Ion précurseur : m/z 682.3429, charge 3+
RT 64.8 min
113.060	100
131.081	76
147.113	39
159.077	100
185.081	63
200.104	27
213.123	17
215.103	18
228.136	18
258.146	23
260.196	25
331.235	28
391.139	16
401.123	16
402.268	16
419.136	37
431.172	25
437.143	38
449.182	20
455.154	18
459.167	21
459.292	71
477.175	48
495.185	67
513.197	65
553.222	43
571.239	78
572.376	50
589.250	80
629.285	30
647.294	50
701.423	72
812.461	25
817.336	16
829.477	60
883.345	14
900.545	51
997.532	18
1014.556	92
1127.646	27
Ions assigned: 159.08 b2, 1014.56 y10, 589.25 b6, 571.24 b6-H2O, 131.08 a2, 701.42 y7, 459.29 y5, 829.48 y8, 572.38 y6, 147.11 y1, 331.24 y3, 1127.65 y11, 200.10 internal-AQ, 260.20 y2, 812.46 y8-NH3, 258.15 b3, 228.14 internal-IN, 997.53 y10-NH3, 215.10 internal-VD, 817.34 b9, 402.27 y4
Assignment: SAVDTDGNGTINAQELGAALK
Estimated confidence: 99%
Could also be: none close
Modified residues: none
Chemical formula: C84H141N25O34
Calculated monoisotopic mass: 2044.0073 Da
Precursor mass error: -0.2 ppm
Cleavages seen: 14 of 20
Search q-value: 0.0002
Order not fixed by the main ion series: S1-A2, D4-D6, G7-G9, N12-A13

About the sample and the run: Organism: Homo sapiens. Sample details: material: laser-microdissected kidney biopsy tissue (FFPE); clinical group: idiopathic nephrotic syndrome. The sample was digested using trypsin. The instrument in this experiment was Orbitrap Exploris 480; ions were fragmented by HCD.